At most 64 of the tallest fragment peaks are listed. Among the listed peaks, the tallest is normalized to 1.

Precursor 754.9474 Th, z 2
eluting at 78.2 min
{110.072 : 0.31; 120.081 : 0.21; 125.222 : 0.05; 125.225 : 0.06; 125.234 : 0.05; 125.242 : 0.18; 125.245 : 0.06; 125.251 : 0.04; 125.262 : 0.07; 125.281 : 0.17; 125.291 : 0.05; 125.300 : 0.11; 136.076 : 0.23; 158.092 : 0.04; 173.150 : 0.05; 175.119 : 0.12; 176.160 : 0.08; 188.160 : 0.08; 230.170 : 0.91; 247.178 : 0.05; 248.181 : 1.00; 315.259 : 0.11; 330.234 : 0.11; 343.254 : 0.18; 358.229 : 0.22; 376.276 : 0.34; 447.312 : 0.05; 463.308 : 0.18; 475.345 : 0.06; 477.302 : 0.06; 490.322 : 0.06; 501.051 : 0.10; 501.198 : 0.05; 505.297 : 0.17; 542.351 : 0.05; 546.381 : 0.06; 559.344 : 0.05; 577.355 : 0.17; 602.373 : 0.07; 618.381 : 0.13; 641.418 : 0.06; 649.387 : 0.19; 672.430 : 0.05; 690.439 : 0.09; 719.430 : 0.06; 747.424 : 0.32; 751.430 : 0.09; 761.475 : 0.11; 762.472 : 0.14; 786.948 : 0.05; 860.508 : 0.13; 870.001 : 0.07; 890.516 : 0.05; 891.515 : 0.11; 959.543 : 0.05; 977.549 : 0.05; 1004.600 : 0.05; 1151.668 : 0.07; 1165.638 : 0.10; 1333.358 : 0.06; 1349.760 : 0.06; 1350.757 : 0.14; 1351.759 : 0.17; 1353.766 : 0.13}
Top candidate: [TMT6plex]-QFLEIWSK[TMT6plex], confident
Backbone bonds with an ion: 7 of 7
Source protein: Acylamino-acid-releasing enzyme (apeh, A0A8C5F4E7)
Protein positions: 114-121
Residues whose order the peaks leave open: none
Assignments:
{110.072 : 0.31 "none"; 120.081 : 0.21 "immonium F"; 125.222 : 0.05 "none"; 125.225 : 0.06 "none"; 125.234 : 0.05 "none"; 125.242 : 0.18 "none"; 125.245 : 0.06 "none"; 125.251 : 0.04 "none"; 125.262 : 0.07 "none"; 125.281 : 0.17 "none"; 125.291 : 0.05 "none"; 125.300 : 0.11 "none"; 136.076 : 0.23 "none"; 158.092 : 0.04 "none"; 173.150 : 0.05 "none"; 175.119 : 0.12 "none"; 176.160 : 0.08 "none"; 188.160 : 0.08 "none"; 230.170 : 0.91 "intact tag"; 247.178 : 0.05 "none"; 248.181 : 1.00 "none"; 315.259 : 0.11 "none"; 330.234 : 0.11 "a(1)"; 343.254 : 0.18 "none"; 358.229 : 0.22 "b(1)"; 376.276 : 0.34 "y(1)"; 447.312 : 0.05 "none"; 463.308 : 0.18 "y(2)"; 475.345 : 0.06 "none"; 477.302 : 0.06 "a(2)"; 490.322 : 0.06 "none"; 501.051 : 0.10 "none"; 501.198 : 0.05 "none"; 505.297 : 0.17 "b(2)"; 542.351 : 0.05 "none"; 546.381 : 0.06 "none"; 559.344 : 0.05 "none"; 577.355 : 0.17 "none"; 602.373 : 0.07 "none"; 618.381 : 0.13 "b(3)"; 641.418 : 0.06 "none"; 649.387 : 0.19 "y(3)"; 672.430 : 0.05 "none"; 690.439 : 0.09 "none"; 719.430 : 0.06 "a(4)"; 747.424 : 0.32 "b(4)"; 751.430 : 0.09 "none"; 761.475 : 0.11 "none"; 762.472 : 0.14 "y(4)"; 786.948 : 0.05 "none"; 860.508 : 0.13 "b(5)"; 870.001 : 0.07 "none"; 890.516 : 0.05 "none"; 891.515 : 0.11 "y(5)"; 959.543 : 0.05 "none"; 977.549 : 0.05 "none"; 1004.600 : 0.05 "y(6)"; 1151.668 : 0.07 "y(7)"; 1165.638 : 0.10 "none"; 1333.358 : 0.06 "none"; 1349.760 : 0.06 "none"; 1350.757 : 0.14 "none"; 1351.759 : 0.17 "none"; 1353.766 : 0.13 "none"}

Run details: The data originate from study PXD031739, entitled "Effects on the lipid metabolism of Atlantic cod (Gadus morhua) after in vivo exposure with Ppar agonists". Taxonomy: Gadus morhua. Sample conditions: material: liver. Proteolysis: trypsin. Tandem mass spectra were obtained on Q Exactive by means of HCD fragmentation.